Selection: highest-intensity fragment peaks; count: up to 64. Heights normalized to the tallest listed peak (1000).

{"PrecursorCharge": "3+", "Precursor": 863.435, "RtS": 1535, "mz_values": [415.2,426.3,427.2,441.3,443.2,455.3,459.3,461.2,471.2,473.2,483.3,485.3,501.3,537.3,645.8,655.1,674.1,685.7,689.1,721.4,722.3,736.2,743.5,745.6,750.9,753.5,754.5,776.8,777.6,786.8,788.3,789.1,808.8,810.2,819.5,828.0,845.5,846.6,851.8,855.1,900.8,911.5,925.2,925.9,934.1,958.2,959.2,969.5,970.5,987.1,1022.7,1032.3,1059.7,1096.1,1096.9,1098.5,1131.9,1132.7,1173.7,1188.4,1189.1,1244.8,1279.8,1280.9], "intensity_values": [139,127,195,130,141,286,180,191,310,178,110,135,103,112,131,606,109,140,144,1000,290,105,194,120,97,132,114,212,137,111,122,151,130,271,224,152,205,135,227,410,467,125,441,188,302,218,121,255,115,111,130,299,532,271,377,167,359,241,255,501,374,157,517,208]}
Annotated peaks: 721.4 -> y6+, 655.1 -> y11++, 1279.8 -> b11+, 1188.4 -> y20++, 900.8 -> y15++, 925.2 -> b16-H2O++, 1131.9 -> y19++, 934.1 -> b16++, 722.3 -> y6+ isotope, 1096.1 -> y18++, 969.5 -> y8+, 958.2 -> y16++, 1280.9 -> b11+ isotope, 459.3 -> y4-H2O+, 1098.5 -> y9+, 1244.8 -> y21++, 689.1 -> b12++, 788.3 -> b7+, 745.6 -> b13++, 970.5 -> y8+ isotope
Likeliest peptide: VILAEFDYKAEPLETFPFDQSK via the M+1 peak 60%; or VILAEFDYKAEPLETFPFDQ[+0.9840]SK 5%
Deamidation and a 13C precursor both add about 1 Da.
Measured neutral mass: 2587.283 Da (M+1 peak)

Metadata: The origin of the sample is Homo sapiens. The study asks whether cannabidiol (CBD) acts on autophagy in HIV-1 infected myeloid cells. Lysates of HIV-1 infected U1 monocytes and PMA-differentiated U1 macrophages were pulled down with biotinylated CBD or D-biotin control on streptavidin beads, washed at low (TNE50) or high (TNE300) salt, and bound proteins were identified by LC-MS/MS. Recorded for this sample: strain: U1 (HIV-1 infected promonocytic cell line); material: cell lysate, PMA-differentiated monocyte-derived macrophages; treatment: biotinylated cannabidiol bait; extract: streptavidin pull-down, high salt wash (TNE300 + 0.1% NP40). Protease used: trypsin. Instrument and fragmentation method: Orbitrap Fusion, CID. Fragment m/z values are accurate only to about 0.5.